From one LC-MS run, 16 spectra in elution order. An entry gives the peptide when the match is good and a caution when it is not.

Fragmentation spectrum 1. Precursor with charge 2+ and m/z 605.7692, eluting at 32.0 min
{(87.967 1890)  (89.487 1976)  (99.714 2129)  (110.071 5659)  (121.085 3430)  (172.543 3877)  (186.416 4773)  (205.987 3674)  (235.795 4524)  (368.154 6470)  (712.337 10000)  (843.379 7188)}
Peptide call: TEHMFFGADR 0.60
Matched peaks:
{(87.967 1890)(unknown)  (89.487 1976)(unknown)  (99.714 2129)(unknown)  (110.071 5659)(imm. H)  (121.085 3430)(unknown)  (172.543 3877)(unknown)  (186.416 4773)(unknown)  (205.987 3674)(unknown)  (235.795 4524)(unknown)  (368.154 6470)(b3)  (712.337 10000)(y6)  (843.379 7188)(y7)}

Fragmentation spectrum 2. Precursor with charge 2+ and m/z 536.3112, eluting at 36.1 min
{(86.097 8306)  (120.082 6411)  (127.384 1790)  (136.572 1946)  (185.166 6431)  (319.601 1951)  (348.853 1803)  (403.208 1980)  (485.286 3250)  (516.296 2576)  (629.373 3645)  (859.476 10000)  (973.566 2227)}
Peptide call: VIETILNGGR 0.90
Matched peaks:
{(86.097 8306)(imm. L/I)  (120.082 6411)(unknown)  (127.384 1790)(unknown)  (136.572 1946)(unknown)  (185.166 6431)(a2)  (319.601 1951)(unknown)  (348.853 1803)(unknown)  (403.208 1980)(y4)  (485.286 3250)(unknown)  (516.296 2576)(y5)  (629.373 3645)(y6)  (859.476 10000)(y8)  (973.566 2227)(unknown)}

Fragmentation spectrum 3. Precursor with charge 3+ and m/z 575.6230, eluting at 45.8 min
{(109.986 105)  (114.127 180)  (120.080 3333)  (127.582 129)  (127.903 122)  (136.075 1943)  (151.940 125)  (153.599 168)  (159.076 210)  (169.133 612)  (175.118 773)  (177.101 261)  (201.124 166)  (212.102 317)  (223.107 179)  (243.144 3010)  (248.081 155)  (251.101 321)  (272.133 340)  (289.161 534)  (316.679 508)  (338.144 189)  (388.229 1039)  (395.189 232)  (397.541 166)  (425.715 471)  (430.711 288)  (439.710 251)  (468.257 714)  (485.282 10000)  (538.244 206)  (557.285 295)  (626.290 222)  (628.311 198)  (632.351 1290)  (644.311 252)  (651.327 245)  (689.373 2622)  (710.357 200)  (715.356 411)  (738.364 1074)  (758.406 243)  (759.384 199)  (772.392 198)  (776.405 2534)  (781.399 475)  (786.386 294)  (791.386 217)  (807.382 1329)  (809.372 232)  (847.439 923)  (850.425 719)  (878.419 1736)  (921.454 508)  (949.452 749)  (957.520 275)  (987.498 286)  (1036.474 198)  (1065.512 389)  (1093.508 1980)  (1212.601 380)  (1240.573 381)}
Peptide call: LGTGRFM(ox)AASPNVMTR 0.80
Matched peaks:
{(109.986 105)(unknown)  (114.127 180)(unknown)  (120.080 3333)(imm. F)  (127.582 129)(unknown)  (127.903 122)(unknown)  (136.075 1943)(unknown)  (151.940 125)(unknown)  (153.599 168)(unknown)  (159.076 210)(int(GT))  (169.133 612)(unknown)  (175.118 773)(y1)  (177.101 261)(unknown)  (201.124 166)(unknown)  (212.102 317)(int(PN))  (223.107 179)(unknown)  (243.144 3010)(b5++)  (248.081 155)(unknown)  (251.101 321)(unknown)  (272.133 340)(unknown)  (289.161 534)(unknown)  (316.679 508)(b6++)  (338.144 189)(unknown)  (388.229 1039)(unknown)  (395.189 232)(unknown)  (397.541 166)(unknown)  (425.715 471)(b8++)  (430.711 288)(unknown)  (439.710 251)(unknown)  (468.257 714)(b5-NH3)  (485.282 10000)(b5)  (538.244 206)(unknown)  (557.285 295)(unknown)  (626.290 222)(unknown)  (628.311 198)(unknown)  (632.351 1290)(b6)  (644.311 252)(unknown)  (651.327 245)(b13-NH3++)  (689.373 2622)(unknown)  (710.357 200)(unknown)  (715.356 411)(unknown)  (738.364 1074)(unknown)  (758.406 243)(unknown)  (759.384 199)(unknown)  (772.392 198)(unknown)  (776.405 2534)(unknown)  (781.399 475)(unknown)  (786.386 294)(y7-H2O)  (791.386 217)(unknown)  (807.382 1329)(unknown)  (809.372 232)(unknown)  (847.439 923)(unknown)  (850.425 719)(b8)  (878.419 1736)(unknown)  (921.454 508)(b9)  (949.452 749)(unknown)  (957.520 275)(unknown)  (987.498 286)(unknown)  (1036.474 198)(unknown)  (1065.512 389)(unknown)  (1093.508 1980)(y10)  (1212.601 380)(unknown)  (1240.573 381)(y11)}

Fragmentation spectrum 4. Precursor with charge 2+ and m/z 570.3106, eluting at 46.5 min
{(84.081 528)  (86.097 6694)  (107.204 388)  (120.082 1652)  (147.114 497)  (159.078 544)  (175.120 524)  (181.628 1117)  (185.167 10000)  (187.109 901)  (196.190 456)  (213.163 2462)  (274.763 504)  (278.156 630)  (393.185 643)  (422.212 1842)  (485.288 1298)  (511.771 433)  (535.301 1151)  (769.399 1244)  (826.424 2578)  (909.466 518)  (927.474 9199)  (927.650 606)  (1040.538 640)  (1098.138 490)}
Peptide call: VITGSFIGSMK 0.99
Matched peaks:
{(84.081 528)(imm. K-NH3)  (86.097 6694)(imm. L/I)  (107.204 388)(unknown)  (120.082 1652)(imm. F)  (147.114 497)(y1)  (159.078 544)(int(TG))  (175.120 524)(unknown)  (181.628 1117)(unknown)  (185.167 10000)(a2)  (187.109 901)(unknown)  (196.190 456)(unknown)  (213.163 2462)(b2)  (274.763 504)(unknown)  (278.156 630)(y2)  (393.185 643)(unknown)  (422.212 1842)(y4)  (485.288 1298)(unknown)  (511.771 433)(y10-H2O++)  (535.301 1151)(y5)  (769.399 1244)(y7)  (826.424 2578)(y8)  (909.466 518)(y9-H2O)  (927.474 9199)(y9)  (927.650 606)(unknown)  (1040.538 640)(unknown)  (1098.138 490)(unknown)}

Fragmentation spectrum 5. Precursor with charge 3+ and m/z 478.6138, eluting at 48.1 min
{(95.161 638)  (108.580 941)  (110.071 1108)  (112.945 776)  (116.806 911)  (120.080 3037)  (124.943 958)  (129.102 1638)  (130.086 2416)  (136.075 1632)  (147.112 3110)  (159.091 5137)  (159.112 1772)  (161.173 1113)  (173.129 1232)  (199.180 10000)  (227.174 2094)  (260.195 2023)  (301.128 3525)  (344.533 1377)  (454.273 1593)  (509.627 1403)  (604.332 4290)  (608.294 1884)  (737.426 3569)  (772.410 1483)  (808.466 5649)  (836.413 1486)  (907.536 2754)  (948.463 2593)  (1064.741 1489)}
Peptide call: LLGGWVAHSGPVIK 0.90
Matched peaks:
{(95.161 638)(unknown)  (108.580 941)(unknown)  (110.071 1108)(imm. H)  (112.945 776)(unknown)  (116.806 911)(unknown)  (120.080 3037)(unknown)  (124.943 958)(unknown)  (129.102 1638)(y1-H2O)  (130.086 2416)(y1-NH3)  (136.075 1632)(unknown)  (147.112 3110)(y1)  (159.091 5137)(imm. W)  (159.112 1772)(unknown)  (161.173 1113)(unknown)  (173.129 1232)(unknown)  (199.180 10000)(a2)  (227.174 2094)(b2)  (260.195 2023)(y2)  (301.128 3525)(int(GGW))  (344.533 1377)(unknown)  (454.273 1593)(y9++)  (509.627 1403)(unknown)  (604.332 4290)(y12++)  (608.294 1884)(unknown)  (737.426 3569)(y7)  (772.410 1483)(unknown)  (808.466 5649)(y8)  (836.413 1486)(unknown)  (907.536 2754)(y9)  (948.463 2593)(unknown)  (1064.741 1489)(unknown)}

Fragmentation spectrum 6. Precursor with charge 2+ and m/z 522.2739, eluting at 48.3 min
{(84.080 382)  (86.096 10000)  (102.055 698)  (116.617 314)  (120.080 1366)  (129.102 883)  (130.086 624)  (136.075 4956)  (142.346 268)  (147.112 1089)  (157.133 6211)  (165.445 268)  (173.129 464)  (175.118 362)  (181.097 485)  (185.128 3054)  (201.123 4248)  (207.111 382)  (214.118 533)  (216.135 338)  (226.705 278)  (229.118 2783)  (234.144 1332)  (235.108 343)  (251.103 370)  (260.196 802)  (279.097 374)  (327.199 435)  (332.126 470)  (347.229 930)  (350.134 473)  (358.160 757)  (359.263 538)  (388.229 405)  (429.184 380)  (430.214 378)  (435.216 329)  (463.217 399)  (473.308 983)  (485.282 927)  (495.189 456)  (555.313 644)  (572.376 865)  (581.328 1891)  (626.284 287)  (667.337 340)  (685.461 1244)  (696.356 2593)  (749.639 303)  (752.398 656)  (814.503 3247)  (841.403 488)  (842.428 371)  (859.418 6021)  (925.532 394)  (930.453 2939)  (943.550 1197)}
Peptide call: LAYDSFLSK 0.99
Matched peaks:
{(84.080 382)(imm. K-NH3)  (86.096 10000)(imm. L/I)  (102.055 698)(unknown)  (116.617 314)(unknown)  (120.080 1366)(imm. F)  (129.102 883)(y1-H2O)  (130.086 624)(y1-NH3)  (136.075 4956)(imm. Y)  (142.346 268)(unknown)  (147.112 1089)(y1)  (157.133 6211)(a2)  (165.445 268)(unknown)  (173.129 464)(int(LS-CO))  (175.118 362)(unknown)  (181.097 485)(unknown)  (185.128 3054)(b2)  (201.123 4248)(int(LS))  (207.111 382)(int(AY-CO))  (214.118 533)(unknown)  (216.135 338)(y2-H2O)  (226.705 278)(unknown)  (229.118 2783)(unknown)  (234.144 1332)(y2)  (235.108 343)(int(AY))  (251.103 370)(int(YD-CO))  (260.196 802)(unknown)  (279.097 374)(int(YD))  (327.199 435)(unknown)  (332.126 470)(unknown)  (347.229 930)(y3)  (350.134 473)(int(AYD))  (358.160 757)(unknown)  (359.263 538)(unknown)  (388.229 405)(unknown)  (429.184 380)(unknown)  (430.214 378)(y7++)  (435.216 329)(unknown)  (463.217 399)(b4)  (473.308 983)(unknown)  (485.282 927)(unknown)  (495.189 456)(unknown)  (555.313 644)(unknown)  (572.376 865)(unknown)  (581.328 1891)(y5)  (626.284 287)(unknown)  (667.337 340)(unknown)  (685.461 1244)(unknown)  (696.356 2593)(y6)  (749.639 303)(unknown)  (752.398 656)(unknown)  (814.503 3247)(unknown)  (841.403 488)(y7-H2O)  (842.428 371)(unknown)  (859.418 6021)(y7)  (925.532 394)(unknown)  (930.453 2939)(y8)  (943.550 1197)(unknown)}
Apparently also in the isolation window: VEELVNVLK [z=2] - b2 229.118, y2 260.196, b3 358.160, y3 359.263, y4 473.308, y5 572.376, y6 685.461, y7 814.503, y8 943.550

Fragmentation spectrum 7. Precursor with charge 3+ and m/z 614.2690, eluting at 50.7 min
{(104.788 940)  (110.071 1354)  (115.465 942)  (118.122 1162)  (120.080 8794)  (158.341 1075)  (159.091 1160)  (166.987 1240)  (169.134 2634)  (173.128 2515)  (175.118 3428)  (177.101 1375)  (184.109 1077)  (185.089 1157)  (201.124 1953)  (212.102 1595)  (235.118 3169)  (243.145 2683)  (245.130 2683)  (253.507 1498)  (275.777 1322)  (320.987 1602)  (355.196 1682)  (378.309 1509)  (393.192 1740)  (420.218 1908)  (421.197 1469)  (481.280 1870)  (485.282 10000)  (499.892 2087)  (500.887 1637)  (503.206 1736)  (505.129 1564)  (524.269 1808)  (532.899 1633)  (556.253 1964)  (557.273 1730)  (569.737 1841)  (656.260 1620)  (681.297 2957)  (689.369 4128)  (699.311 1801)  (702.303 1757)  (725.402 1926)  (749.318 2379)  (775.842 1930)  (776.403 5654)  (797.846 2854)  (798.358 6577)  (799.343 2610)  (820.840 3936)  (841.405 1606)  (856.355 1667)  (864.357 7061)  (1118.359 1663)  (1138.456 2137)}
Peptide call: no reliable match

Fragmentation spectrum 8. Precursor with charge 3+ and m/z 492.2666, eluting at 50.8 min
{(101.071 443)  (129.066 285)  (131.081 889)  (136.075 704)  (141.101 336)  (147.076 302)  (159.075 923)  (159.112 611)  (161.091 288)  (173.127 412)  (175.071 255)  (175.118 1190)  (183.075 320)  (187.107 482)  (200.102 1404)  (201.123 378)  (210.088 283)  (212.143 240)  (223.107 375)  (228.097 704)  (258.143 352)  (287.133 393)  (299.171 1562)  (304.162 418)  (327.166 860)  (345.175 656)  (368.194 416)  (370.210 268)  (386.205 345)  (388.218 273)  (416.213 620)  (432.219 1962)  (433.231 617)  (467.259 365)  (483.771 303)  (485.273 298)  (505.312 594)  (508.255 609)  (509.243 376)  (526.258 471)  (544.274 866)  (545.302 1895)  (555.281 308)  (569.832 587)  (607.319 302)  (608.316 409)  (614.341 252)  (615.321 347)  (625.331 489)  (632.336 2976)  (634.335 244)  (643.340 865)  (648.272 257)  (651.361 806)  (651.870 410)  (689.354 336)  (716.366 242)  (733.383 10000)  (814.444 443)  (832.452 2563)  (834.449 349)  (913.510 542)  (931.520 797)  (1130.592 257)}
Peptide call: ASSVAQVVTSLQER 0.99
Matched peaks:
{(101.071 443)(imm. Q)  (129.066 285)(unknown)  (131.081 889)(a2)  (136.075 704)(unknown)  (141.101 336)(unknown)  (147.076 302)(int(SS-CO))  (159.075 923)(b2)  (159.112 611)(int(SV-CO))  (161.091 288)(unknown)  (173.127 412)(int(VT-CO))  (175.071 255)(int(SS))  (175.118 1190)(y1)  (183.075 320)(unknown)  (187.107 482)(int(SV))  (200.102 1404)(int(AQ))  (201.123 378)(int(VT))  (210.088 283)(unknown)  (212.143 240)(unknown)  (223.107 375)(unknown)  (228.097 704)(b3-H2O)  (258.143 352)(int(SVA))  (287.133 393)(y2-NH3)  (299.171 1562)(int(VAQ))  (304.162 418)(y2)  (327.166 860)(b4-H2O)  (345.175 656)(b4)  (368.194 416)(unknown)  (370.210 268)(unknown)  (386.205 345)(int(SVAQ))  (388.218 273)(a5)  (416.213 620)(b5)  (432.219 1962)(y3)  (433.231 617)(unknown)  (467.259 365)(unknown)  (483.771 303)(unknown)  (485.273 298)(unknown)  (505.312 594)(unknown)  (508.255 609)(unknown)  (509.243 376)(unknown)  (526.258 471)(b6-H2O)  (544.274 866)(b6)  (545.302 1895)(y4)  (555.281 308)(unknown)  (569.832 587)(unknown)  (607.319 302)(unknown)  (608.316 409)(unknown)  (614.341 252)(unknown)  (615.321 347)(unknown)  (625.331 489)(b7-H2O)  (632.336 2976)(y5)  (634.335 244)(unknown)  (643.340 865)(b7)  (648.272 257)(unknown)  (651.361 806)(unknown)  (651.870 410)(unknown)  (689.354 336)(unknown)  (716.366 242)(unknown)  (733.383 10000)(y6)  (814.444 443)(y7-H2O)  (832.452 2563)(y7)  (834.449 349)(unknown)  (913.510 542)(y8-H2O)  (931.520 797)(y8)  (1130.592 257)(unknown)}

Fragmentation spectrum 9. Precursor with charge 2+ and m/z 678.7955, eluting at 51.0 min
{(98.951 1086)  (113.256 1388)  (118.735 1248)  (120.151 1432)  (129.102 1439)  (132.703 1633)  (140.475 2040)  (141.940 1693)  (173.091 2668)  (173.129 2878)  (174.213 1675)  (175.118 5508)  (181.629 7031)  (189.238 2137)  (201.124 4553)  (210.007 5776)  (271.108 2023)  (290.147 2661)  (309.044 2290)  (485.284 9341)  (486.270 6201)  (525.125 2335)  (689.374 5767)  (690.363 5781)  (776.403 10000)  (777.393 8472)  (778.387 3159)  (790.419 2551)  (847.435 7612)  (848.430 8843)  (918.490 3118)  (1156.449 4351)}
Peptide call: not identified

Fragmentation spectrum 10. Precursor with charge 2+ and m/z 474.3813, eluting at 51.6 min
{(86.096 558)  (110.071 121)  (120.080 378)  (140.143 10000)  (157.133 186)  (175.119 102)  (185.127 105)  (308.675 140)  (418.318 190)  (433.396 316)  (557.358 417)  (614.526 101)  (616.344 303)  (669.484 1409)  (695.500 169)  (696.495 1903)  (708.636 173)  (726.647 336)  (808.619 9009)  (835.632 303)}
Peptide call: unidentified

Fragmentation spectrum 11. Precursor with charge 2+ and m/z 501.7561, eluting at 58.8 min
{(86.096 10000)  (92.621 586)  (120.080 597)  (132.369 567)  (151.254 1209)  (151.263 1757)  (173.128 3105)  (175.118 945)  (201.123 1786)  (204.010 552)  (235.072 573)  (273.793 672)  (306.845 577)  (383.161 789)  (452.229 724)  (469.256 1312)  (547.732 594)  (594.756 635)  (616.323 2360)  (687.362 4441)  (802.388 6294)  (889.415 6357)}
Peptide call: LSDAFFFR 0.99
Matched peaks:
{(86.096 10000)(imm. L/I)  (92.621 586)(unknown)  (120.080 597)(imm. F)  (132.369 567)(unknown)  (151.254 1209)(unknown)  (151.263 1757)(unknown)  (173.128 3105)(a2)  (175.118 945)(y1)  (201.123 1786)(b2)  (204.010 552)(unknown)  (235.072 573)(unknown)  (273.793 672)(unknown)  (306.845 577)(unknown)  (383.161 789)(unknown)  (452.229 724)(y3-NH3)  (469.256 1312)(y3)  (547.732 594)(unknown)  (594.756 635)(unknown)  (616.323 2360)(y4)  (687.362 4441)(y5)  (802.388 6294)(y6)  (889.415 6357)(y7)}

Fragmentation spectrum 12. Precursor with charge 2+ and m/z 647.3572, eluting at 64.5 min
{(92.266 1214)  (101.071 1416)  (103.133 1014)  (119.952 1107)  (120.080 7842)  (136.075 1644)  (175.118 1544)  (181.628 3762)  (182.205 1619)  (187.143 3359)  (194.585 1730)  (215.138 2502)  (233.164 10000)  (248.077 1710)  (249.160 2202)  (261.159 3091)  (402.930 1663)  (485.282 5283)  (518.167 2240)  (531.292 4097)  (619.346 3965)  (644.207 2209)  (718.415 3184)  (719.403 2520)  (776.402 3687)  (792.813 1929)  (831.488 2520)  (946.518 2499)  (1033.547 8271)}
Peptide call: FLSDLVSNITGK 0.90
Matched peaks:
{(92.266 1214)(unknown)  (101.071 1416)(unknown)  (103.133 1014)(unknown)  (119.952 1107)(unknown)  (120.080 7842)(imm. F)  (136.075 1644)(unknown)  (175.118 1544)(unknown)  (181.628 3762)(unknown)  (182.205 1619)(unknown)  (187.143 3359)(int(IT-CO))  (194.585 1730)(unknown)  (215.138 2502)(int(IT))  (233.164 10000)(a2)  (248.077 1710)(unknown)  (249.160 2202)(unknown)  (261.159 3091)(b2)  (402.930 1663)(unknown)  (485.282 5283)(unknown)  (518.167 2240)(unknown)  (531.292 4097)(unknown)  (619.346 3965)(y6)  (644.207 2209)(unknown)  (718.415 3184)(y7)  (719.403 2520)(unknown)  (776.402 3687)(unknown)  (792.813 1929)(unknown)  (831.488 2520)(y8)  (946.518 2499)(y9)  (1033.547 8271)(y10)}

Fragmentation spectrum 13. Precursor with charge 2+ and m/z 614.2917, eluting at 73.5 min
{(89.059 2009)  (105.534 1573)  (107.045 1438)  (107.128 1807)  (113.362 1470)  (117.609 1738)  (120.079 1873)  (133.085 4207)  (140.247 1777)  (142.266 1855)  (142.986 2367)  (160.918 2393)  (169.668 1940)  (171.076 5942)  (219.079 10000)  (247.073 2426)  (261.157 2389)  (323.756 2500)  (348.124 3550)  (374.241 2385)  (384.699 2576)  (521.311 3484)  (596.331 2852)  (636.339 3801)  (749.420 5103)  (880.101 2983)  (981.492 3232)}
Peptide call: DMTMLDFLNK 0.99
Matched peaks:
{(89.059 2009)(unknown)  (105.534 1573)(unknown)  (107.045 1438)(unknown)  (107.128 1807)(unknown)  (113.362 1470)(unknown)  (117.609 1738)(unknown)  (120.079 1873)(imm. F)  (133.085 4207)(unknown)  (140.247 1777)(unknown)  (142.266 1855)(unknown)  (142.986 2367)(unknown)  (160.918 2393)(unknown)  (169.668 1940)(unknown)  (171.076 5942)(unknown)  (219.079 10000)(a2)  (247.073 2426)(b2)  (261.157 2389)(y2)  (323.756 2500)(unknown)  (348.124 3550)(b3)  (374.241 2385)(y3)  (384.699 2576)(unknown)  (521.311 3484)(y4)  (596.331 2852)(unknown)  (636.339 3801)(y5)  (749.420 5103)(y6)  (880.101 2983)(unknown)  (981.492 3232)(unknown)}

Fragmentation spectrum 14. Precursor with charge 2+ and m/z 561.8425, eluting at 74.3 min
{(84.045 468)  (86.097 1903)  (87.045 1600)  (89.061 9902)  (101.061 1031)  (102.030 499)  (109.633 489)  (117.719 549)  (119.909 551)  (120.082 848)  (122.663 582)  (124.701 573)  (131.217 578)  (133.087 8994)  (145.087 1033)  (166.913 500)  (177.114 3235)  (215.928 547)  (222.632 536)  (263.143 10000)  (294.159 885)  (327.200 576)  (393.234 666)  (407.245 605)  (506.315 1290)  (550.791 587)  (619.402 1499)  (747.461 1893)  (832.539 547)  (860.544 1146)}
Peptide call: not identified

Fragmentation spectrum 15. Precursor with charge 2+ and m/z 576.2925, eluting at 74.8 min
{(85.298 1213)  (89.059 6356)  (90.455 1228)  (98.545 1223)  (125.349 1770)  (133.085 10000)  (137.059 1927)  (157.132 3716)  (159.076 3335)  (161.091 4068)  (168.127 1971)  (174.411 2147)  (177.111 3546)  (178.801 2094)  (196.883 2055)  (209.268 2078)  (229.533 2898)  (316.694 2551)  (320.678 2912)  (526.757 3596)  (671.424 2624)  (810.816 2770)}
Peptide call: unidentified

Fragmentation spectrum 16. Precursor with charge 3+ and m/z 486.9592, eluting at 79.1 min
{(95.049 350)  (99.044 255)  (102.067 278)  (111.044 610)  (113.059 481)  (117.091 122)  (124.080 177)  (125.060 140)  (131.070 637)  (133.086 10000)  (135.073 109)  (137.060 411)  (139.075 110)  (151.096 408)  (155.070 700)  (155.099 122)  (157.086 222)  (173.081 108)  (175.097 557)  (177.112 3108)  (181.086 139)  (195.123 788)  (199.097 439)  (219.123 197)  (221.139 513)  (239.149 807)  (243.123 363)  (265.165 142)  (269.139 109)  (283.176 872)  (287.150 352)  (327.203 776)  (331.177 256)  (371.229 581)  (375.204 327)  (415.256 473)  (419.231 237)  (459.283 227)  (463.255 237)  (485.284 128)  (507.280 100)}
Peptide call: unassigned

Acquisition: Taxon: Arabidopsis thaliana. Conditions of this sample: material: seedlings; time: 1 week old; genotype: gyf-1 complemented with pGYF1-GYF1-GFP; treatment: GFP-Trap pull-down; extract: GFP-Trap immunoprecipitate, on-bead digest. Proteins were proteolysed with trypsin. Data were collected with HCD fragmentation on Orbitrap Eclipse.